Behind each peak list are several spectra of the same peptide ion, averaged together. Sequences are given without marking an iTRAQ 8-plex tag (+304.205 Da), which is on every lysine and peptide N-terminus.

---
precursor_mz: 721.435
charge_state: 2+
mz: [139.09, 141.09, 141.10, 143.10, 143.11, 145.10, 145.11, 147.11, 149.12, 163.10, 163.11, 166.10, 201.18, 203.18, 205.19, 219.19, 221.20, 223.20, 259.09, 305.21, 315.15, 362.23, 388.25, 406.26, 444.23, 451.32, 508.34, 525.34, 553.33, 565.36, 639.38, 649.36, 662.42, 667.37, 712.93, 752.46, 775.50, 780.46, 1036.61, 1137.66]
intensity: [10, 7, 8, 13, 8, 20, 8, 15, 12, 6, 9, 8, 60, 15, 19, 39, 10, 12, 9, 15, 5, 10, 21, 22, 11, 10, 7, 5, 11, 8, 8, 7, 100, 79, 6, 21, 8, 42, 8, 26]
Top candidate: TFNIPGGK
Posterior probability: 99%
Molecular formula: C52[13C]14H108N16[15N]2O17 | Theoretical neutral mass: 1440.8550 Da | Protein: Glutamate/gamma-aminobutyrate antiporter (gadC, P63235) | Order not fixed by the main ion series: none
Fragment assignments: 451.32 = y1, 508.34 = y2, 565.36 = y3, 662.42 = y4, 775.50 = y5, 1036.61 = y7, 406.26 = b1, 553.33 = b2, 667.37 = b3, 780.46 = b4, 649.36 = b3-H2O, 525.34 = a2, 639.38 = a3, 752.46 = a4, 712.93 = precursor-NH3++, 305.21 = tag ion

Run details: organism=Escherichia coli. Fragmentation was done with HCD.